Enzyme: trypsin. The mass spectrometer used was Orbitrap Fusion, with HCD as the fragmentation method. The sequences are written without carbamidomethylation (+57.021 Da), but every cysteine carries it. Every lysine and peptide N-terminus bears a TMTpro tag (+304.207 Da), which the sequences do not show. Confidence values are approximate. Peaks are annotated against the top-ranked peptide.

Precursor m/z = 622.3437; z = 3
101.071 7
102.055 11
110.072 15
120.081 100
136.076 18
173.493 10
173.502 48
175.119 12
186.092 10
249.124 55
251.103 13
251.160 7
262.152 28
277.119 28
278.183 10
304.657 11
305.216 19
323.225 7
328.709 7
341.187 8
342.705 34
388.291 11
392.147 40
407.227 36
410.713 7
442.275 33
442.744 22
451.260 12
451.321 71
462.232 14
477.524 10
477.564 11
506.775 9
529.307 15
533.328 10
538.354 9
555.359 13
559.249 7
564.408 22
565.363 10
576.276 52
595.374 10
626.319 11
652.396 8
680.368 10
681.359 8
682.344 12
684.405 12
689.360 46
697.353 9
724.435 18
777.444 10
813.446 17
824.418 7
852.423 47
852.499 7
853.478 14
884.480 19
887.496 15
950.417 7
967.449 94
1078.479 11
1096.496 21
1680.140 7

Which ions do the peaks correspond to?
451.321 [y1], 564.408 [y2], 724.435 [y3], 853.478 [y4], 442.275 [b1], 555.359 [b2], 278.183 [b2(2+)], 684.405 [b3], 342.705 [b3(2+)], 813.446 [b4], 407.227 [b4(2+)], 884.480 [b5], 442.744 [b5(2+)], 506.775 [b6(2+)], 101.071 [Q immonium], 102.055 [E immonium], 110.072 [H immonium], 305.216 [tag ion]

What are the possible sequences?
HLEEAQECLK 99%

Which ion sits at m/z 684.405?
m/z 684.405 is labelled b3, which refers to the first 3 residues (HLE), charge 1+.

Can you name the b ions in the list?
b1, b2, b3, b4, b5 and b6.

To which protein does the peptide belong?
Centromere/kinetochore protein zw10 homolog (Zw10, O54692), residues 137 to 146.

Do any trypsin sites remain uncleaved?
Missed cleavages: none.